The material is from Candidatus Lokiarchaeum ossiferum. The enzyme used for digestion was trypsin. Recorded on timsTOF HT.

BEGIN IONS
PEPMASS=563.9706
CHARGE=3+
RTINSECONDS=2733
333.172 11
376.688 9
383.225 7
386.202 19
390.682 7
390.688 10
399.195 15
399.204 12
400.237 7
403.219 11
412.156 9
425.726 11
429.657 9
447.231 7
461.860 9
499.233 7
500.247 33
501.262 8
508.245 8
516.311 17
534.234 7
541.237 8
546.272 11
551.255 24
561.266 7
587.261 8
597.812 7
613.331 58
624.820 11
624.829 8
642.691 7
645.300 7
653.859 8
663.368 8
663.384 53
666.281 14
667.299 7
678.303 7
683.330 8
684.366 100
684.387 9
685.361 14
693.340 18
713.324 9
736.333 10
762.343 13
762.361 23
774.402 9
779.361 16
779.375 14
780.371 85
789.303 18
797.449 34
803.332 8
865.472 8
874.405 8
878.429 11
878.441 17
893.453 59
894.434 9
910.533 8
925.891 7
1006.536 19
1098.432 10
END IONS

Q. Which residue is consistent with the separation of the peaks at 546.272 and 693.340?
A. For a gap of 147.068, the match is phenylalanine (F), with residue mass 147.068.

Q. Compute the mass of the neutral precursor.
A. 1688.890 Da [(m/z − 1.00728) × 3].

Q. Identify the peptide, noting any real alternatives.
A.
#1 YRPEFSILAITHDK (99%)

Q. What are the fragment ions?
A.
| m/z | ion |
|---|---|
| 684.366 | y6 |
| 780.371 | b6 |
| 893.453 | b7 |
| 613.331 | y5 |
| 797.449 | y7 |
| 500.247 | y4 |
| 762.361 | b6-H2O |
| 1006.536 | b8 |
| 693.340 | b5 |
| 399.195 | y3 |
| 546.272 | b4 |
| 390.688 | b6^2 |
| 910.533 | y8 |
| 447.231 | b7^2 |

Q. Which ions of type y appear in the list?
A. y3, y4, y5, y6, y7 and y8.

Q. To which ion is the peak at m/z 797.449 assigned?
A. Assignment for m/z 797.449: y7, i.e. the last 7 residues (LAITHDK), charge 1+.

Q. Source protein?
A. Pyruvate kinase (NEF87_004534, A0ABY6HXJ5), residues 400 to 413.

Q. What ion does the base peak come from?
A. The peak at m/z 684.366 is the ion y6, which here means the last 6 residues (AITHDK), charge 1+.